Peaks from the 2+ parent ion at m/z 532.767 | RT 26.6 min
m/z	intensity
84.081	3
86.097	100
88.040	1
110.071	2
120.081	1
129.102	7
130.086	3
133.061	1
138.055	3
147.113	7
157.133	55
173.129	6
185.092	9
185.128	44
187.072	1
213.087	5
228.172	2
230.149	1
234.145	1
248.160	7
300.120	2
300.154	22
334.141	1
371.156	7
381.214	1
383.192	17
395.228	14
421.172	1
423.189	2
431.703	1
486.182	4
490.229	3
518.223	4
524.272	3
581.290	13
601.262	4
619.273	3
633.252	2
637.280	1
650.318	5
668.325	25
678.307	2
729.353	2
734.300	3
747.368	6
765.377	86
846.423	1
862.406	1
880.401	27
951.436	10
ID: LADPSGEFTK
Match probability: 99%
Molecular formula: C47H73N11O17 | Calculated monoisotopic mass: 1063.5186 Da | Protein: Thioredoxin domain-containing protein (SMACR_05911, A0A8S9A200) | Precursor neutral mass: 1063.519 Da | Order taken from the database: none
What each peak is: 84.081 (immonium K-NH3); 86.097 (immonium L/I); 88.040 (immonium D); 120.081 (immonium F); 129.102 (y1-H2O); 130.086 (y1-NH3); 147.113 (y1); 157.133 (a2); 185.092 (int PS); 185.128 (b2); 187.072 (int AD); 213.087 (int DP); 230.149 (y2-H2O); 248.160 (y2); 300.120 (int DPS); 300.154 (b3); 334.141 (int GEF); 371.156 (int ADPS); 383.192 (y7++); 395.228 (y3); 421.172 (int SGEF); 431.703 (y8-H2O++); 518.223 (int PSGEF); 524.272 (y4); 581.290 (y5); 619.273 (int PSGEFT); 650.318 (y6-H2O); 668.325 (y6); 747.368 (y7-H2O); 765.377 (y7); 880.401 (y8); 951.436 (y9)

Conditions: Source species: Sordaria macrospora. The digesting enzyme was trypsin.